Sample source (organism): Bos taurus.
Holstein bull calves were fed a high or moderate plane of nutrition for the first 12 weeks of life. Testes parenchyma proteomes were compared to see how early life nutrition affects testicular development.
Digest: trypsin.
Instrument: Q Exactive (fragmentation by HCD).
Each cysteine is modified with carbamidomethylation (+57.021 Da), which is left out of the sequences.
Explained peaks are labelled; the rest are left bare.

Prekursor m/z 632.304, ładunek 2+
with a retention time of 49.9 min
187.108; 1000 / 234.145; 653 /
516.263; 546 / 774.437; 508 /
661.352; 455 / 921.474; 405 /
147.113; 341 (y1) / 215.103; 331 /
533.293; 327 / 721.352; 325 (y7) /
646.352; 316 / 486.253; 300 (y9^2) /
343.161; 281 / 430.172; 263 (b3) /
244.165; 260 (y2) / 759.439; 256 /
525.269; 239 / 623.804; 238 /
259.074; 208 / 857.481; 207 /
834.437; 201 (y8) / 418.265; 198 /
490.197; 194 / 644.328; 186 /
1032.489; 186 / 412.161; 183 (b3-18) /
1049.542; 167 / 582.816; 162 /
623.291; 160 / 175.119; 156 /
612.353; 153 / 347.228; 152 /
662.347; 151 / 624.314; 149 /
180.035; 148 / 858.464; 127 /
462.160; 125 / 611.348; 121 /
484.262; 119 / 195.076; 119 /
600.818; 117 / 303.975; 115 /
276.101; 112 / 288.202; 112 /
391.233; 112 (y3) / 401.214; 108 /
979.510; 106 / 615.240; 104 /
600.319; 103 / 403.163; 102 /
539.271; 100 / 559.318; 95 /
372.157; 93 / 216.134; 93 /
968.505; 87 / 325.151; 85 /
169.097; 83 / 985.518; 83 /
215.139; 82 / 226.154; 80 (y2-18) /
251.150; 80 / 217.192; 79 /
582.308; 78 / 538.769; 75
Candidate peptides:
#1 EYHISAGDFPK | 99%
Elemental formula: C58H82N14O18
Cleavages seen: 6 of 10
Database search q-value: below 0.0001
Species: Bos taurus
Observed mass: 1262.593 Da